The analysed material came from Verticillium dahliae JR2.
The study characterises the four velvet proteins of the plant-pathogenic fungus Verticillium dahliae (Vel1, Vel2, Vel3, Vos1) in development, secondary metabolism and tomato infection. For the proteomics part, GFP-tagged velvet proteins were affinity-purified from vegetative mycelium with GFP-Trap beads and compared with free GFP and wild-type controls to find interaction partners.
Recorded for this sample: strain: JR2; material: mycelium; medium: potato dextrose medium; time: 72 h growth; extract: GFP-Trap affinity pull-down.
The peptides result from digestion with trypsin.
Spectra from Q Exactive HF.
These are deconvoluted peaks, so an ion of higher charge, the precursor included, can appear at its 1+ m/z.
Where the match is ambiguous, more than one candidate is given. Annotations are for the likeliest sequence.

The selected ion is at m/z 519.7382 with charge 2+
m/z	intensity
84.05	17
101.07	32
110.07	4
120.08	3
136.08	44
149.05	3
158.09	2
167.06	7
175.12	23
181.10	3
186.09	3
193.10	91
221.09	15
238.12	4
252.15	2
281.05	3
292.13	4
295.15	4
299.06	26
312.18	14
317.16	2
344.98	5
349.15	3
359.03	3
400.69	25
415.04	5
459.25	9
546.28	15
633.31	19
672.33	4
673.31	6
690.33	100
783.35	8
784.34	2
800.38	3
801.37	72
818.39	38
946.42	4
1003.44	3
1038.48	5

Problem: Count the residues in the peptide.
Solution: Length: 9 residues.

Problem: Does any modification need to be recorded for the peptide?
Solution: Negative.

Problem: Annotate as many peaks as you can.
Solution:
175.12	y1 +R
312.18	y2 +H
459.25	y3 +F
546.28	y4 +S
633.31	y5 +S
317.16	y5++
690.33	y6 +G
818.39	y7 +Q
221.09	b2 +GY
349.15	b3 +Q
158.09	y1-NH3
295.15	y2-NH3
672.33	y6-H2O
673.31	y6-NH3
800.38	y7-H2O
801.37	y7-NH3
400.69	y7-H2O++
193.10	a2
1038.48	p
186.09	internal QG
292.13	internal YQ
84.05	Imm-Q-NH3
101.07	Imm-Q
110.07	Imm-H
120.08	Imm-F
136.08	Imm-Y

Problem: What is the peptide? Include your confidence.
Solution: GYQGSSFHR 90%